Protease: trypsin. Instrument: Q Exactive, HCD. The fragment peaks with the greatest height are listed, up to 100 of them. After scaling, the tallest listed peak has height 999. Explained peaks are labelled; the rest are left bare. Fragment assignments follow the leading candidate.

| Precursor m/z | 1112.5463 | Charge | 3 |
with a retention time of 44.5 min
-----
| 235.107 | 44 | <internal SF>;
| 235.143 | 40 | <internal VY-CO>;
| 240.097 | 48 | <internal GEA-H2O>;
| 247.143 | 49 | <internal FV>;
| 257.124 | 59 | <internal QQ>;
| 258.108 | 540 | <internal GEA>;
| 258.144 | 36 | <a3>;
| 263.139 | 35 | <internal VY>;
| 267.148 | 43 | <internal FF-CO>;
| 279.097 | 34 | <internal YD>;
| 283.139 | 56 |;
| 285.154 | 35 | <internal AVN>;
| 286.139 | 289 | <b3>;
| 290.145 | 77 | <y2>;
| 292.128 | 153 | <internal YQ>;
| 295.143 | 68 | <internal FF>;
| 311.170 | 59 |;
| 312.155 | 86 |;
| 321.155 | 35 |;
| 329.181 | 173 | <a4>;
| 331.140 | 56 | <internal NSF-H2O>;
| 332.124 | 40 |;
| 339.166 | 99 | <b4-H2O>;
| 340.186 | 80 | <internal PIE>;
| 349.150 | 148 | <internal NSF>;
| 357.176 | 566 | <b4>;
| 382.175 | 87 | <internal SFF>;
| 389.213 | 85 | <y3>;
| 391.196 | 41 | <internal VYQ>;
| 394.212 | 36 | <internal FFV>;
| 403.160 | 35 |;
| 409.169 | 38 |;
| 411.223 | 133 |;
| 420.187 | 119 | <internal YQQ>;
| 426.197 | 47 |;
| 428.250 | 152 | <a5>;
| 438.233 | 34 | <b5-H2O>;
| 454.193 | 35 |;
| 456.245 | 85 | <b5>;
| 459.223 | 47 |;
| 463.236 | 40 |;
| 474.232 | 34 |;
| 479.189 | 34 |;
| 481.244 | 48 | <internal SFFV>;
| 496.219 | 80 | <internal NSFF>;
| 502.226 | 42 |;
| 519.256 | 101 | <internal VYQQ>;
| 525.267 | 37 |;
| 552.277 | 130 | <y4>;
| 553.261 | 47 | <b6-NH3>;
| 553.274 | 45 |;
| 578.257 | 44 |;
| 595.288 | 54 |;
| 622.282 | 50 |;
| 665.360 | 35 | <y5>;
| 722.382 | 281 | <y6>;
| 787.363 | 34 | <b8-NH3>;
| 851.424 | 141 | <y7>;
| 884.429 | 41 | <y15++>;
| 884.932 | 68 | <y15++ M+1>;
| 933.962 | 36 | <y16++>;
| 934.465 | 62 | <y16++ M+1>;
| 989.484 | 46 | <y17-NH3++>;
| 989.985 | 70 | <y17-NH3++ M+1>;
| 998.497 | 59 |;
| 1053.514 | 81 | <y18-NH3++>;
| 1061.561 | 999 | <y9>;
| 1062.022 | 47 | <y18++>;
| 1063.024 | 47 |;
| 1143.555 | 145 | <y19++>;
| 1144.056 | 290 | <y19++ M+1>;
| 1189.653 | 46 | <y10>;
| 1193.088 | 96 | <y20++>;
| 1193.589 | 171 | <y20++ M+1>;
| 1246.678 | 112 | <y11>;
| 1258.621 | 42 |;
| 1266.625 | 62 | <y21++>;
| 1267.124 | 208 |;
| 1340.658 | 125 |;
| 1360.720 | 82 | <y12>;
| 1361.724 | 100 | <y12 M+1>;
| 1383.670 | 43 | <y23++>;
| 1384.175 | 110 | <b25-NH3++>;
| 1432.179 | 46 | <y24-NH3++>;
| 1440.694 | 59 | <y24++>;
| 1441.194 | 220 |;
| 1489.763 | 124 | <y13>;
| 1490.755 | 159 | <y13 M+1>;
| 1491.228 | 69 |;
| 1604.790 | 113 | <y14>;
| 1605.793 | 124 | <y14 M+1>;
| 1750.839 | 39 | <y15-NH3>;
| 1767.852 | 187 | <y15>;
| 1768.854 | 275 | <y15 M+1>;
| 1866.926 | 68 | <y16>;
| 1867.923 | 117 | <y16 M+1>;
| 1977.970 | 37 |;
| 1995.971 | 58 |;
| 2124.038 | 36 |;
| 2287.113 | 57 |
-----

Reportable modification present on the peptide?
No, nothing to report.

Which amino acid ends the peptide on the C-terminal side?
Arginine [R].

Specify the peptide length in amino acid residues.
Residues: 29.

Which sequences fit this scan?
  VGEAVNSFFVYQQVYDENGKPIEGLYVDR	confident, 99%